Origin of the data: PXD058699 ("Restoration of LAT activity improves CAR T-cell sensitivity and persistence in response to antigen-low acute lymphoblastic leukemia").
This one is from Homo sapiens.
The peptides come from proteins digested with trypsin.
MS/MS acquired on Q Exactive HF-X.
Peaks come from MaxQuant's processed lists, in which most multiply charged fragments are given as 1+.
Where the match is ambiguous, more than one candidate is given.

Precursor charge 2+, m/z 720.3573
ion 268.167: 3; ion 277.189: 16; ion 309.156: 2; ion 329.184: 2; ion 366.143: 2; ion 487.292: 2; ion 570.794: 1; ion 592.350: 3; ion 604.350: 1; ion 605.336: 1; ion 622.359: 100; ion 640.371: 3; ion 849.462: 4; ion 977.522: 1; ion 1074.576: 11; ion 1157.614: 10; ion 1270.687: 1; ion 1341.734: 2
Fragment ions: y7 (849.462); y8 (977.522); y9 (1074.576); b3 (366.143); y10-H3PO4 (1157.614); y11-H3PO4 (1270.687); b3-H3PO4 (268.167)
Sequence: AIT[Phospho]PQAQEELQK[Label:2H(4)]
Posterior probability: 0.90
Next best: none close
PTMs: phosphorylation on T3 and a SILAC label on K12; Formula: C58H95[2H]4N16O24P; Calculated monoisotopic mass: 1438.7007 Da; Intensity explained: 20%; From protein: A-kinase anchor protein 12 (AKAP12, Q02952); Organism: Homo sapiens; Observed mass: 1438.700 Da